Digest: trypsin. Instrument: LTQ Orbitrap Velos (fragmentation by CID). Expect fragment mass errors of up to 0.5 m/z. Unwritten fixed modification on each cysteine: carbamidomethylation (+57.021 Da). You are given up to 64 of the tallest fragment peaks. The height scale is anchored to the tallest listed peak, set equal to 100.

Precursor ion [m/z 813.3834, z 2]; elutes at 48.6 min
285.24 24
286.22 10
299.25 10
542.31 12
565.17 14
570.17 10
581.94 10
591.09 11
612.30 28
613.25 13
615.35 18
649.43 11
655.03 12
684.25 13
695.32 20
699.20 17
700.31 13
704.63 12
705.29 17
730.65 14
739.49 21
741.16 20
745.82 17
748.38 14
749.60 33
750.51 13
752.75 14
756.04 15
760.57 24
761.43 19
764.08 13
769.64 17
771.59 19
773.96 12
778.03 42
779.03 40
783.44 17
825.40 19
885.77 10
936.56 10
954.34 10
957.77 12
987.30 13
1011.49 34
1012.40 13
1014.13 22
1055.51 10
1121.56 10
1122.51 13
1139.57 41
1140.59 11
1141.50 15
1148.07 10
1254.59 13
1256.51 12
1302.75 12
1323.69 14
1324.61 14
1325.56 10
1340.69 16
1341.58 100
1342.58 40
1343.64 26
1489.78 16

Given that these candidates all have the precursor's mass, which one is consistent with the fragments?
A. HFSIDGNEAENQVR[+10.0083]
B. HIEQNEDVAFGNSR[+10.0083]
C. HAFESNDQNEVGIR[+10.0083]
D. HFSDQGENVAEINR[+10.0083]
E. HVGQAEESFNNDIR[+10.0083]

Answer: D, HFSDQGENVAEINR[+10.0083]. Number of matched b and y ions: 7 for A, 1 for B, 2 for C, 12 for D and 1 for E.

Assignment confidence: secure, 99%
Fragment matches:
* 285.24 = b2
* 299.25 = y2
* 612.30 = y5
* 613.25 = y5 13C
* 615.35 = b5
* 825.40 = y7
* 954.34 = y8
* 1011.49 = y9
* 1012.40 = y9 13C
* 1121.56 = y10-H2O
* 1122.51 = y10-NH3
* 1139.57 = y10
* 1140.59 = y10 13C
* 1254.59 = y11
* 1324.61 = y12-NH3
* 1325.56 = y12-NH3 13C
* 1341.58 = y12
* 1342.58 = y12 13C